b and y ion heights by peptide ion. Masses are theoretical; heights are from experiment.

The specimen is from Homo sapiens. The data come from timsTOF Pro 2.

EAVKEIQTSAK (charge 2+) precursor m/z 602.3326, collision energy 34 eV
{201.087, 39} b2|{300.155, 13} b3|{305.182, 36} y3|{406.230, 41} y4|{534.288, 48} y5
{557.293, 42} b5|{647.372, 94} y6|{670.377, 23} b6|{776.415, 100} y7|{798.436, 17} b7
{904.510, 62} y8|{1003.578, 16} y9|{1057.552, 19} b10|{1074.615, 14} y10

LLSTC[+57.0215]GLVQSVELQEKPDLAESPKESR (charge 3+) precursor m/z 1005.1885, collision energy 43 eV
{508.772, 54} y9++|{575.286, 34} b5|{614.812, 70} y11++|{616.341, 30} y5|{745.391, 69} b7
{807.410, 65} y14++|{832.416, 27} y7|{928.473, 29} y16++|{972.518, 30} b9|{978.008, 45} y17++
{999.514, 100} b18++|{1021.524, 36} y18++|{1085.553, 35} y19++|{1135.087, 41} y20++|{1191.629, 55} y21++
{1220.140, 58} y22++|{1228.617, 29} y11|{1300.155, 29} y23++|{1350.679, 45} y24++|{1376.707, 59} b25++
{1394.195, 40} y25++

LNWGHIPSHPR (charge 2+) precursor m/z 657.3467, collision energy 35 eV
{272.172, 38} y2|{496.263, 61} y4|{593.315, 100} y5|{608.294, 77} b5|{706.399, 49} y6
{721.378, 12} b6|{843.458, 31} y7|{900.480, 52} y8|{1042.522, 16} b9

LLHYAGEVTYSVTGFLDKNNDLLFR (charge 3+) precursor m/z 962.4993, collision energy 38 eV
{364.234, 100} b3|{510.285, 47} y8++|{527.298, 46} b4|{548.355, 39} y4|{567.799, 29} y9++
{598.335, 54} b5|{624.341, 34} y10++|{777.425, 43} y6|{784.399, 14} b7|{819.912, 94} b15++
{883.467, 26} b8|{1002.015, 55} y17++|{1051.549, 28} y18++|{1134.590, 26} y9|{1144.582, 53} y20++
{1147.578, 16} b10|{1180.100, 26} y21++|{1261.632, 31} y22++|{1394.743, 11} y11|{1552.812, 14} y13

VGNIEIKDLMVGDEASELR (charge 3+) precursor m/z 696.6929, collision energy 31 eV
{271.140, 43} b3|{288.203, 6} y2|{384.224, 6} b4|{417.246, 29} y3|{435.240, 13} b8++
{488.241, 13} y9++|{491.782, 15} b9++|{504.278, 100} y4|{513.267, 23} b5|{557.302, 20} b10++
{575.315, 31} y5|{626.351, 12} b6|{704.357, 25} y6|{731.864, 22} y13++|{754.446, 12} b7
{757.382, 25} b14++|{788.406, 31} y14++|{819.384, 34} y7|{852.927, 38} y15++|{869.473, 35} b8
{876.406, 50} y8|{909.469, 14} y16++|{966.491, 28} y17++|{975.474, 36} y9|{982.557, 58} b9
{995.002, 29} y18++|{1106.515, 20} y10|{1113.597, 27} b10|{1219.599, 23} y11|{1269.687, 5} b12
{1334.626, 19} y12|{1462.721, 12} y13

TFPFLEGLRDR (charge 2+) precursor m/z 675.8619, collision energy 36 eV
{249.123, 52} b2|{290.146, 30} y2|{606.329, 21} b5|{616.353, 38} y5|{745.395, 92} y6
{858.479, 15} y7|{1005.548, 32} y8|{1061.578, 15} b9|{1102.600, 100} y9|{1176.605, 41} b10